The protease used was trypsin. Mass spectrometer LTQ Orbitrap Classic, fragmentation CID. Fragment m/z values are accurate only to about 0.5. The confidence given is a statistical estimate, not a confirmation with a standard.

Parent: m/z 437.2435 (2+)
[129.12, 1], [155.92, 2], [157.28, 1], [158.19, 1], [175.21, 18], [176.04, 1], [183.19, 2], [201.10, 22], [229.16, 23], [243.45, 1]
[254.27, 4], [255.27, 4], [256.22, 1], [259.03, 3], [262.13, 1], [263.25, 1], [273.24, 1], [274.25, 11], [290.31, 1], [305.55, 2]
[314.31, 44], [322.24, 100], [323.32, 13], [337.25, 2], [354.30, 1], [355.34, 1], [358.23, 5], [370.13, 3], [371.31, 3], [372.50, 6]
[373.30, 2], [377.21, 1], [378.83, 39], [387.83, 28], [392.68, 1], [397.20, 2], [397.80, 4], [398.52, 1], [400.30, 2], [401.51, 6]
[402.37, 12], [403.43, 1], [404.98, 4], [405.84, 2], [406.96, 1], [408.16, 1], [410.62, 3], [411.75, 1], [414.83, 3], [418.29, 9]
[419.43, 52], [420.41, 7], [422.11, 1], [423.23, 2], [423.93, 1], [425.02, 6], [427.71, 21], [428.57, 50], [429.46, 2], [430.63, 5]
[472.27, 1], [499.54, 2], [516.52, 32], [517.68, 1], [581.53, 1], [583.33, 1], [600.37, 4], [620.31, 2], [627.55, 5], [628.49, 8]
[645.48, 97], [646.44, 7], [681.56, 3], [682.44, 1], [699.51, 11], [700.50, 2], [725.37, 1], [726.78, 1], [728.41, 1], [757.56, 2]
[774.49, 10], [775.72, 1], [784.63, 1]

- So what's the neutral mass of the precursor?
  872.472 Da, the result of (m/z minus 1.00728) times 2.

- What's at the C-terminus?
  That is arginine (R).

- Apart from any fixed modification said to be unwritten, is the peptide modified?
  Modifications to report: none.

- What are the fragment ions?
  175.21: y1; 201.10: a2; 229.16: b2; 274.25: y2; 314.31: y5-H2O++; 358.23: b3; 378.83: y6-H2O++; 387.83: y6++; 402.37: y3; 403.43: y3 isotope; 428.57: p-H2O++; 516.52: y4; 517.68: y4 isotope; 600.37: b5; 628.49: y5-NH3; 645.48: y5; 646.44: y5 isotope; 681.56: b6-H2O; 699.51: b6; 700.50: b6 isotope; 757.56: y6-NH3; 774.49: y6

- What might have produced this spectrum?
  VEENKVR
Est. probability: 99%
Not ruled out: -

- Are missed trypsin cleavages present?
  Missed sites: 1, after K5.

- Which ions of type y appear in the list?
  y1, y2, y3, y4, y5 and y6.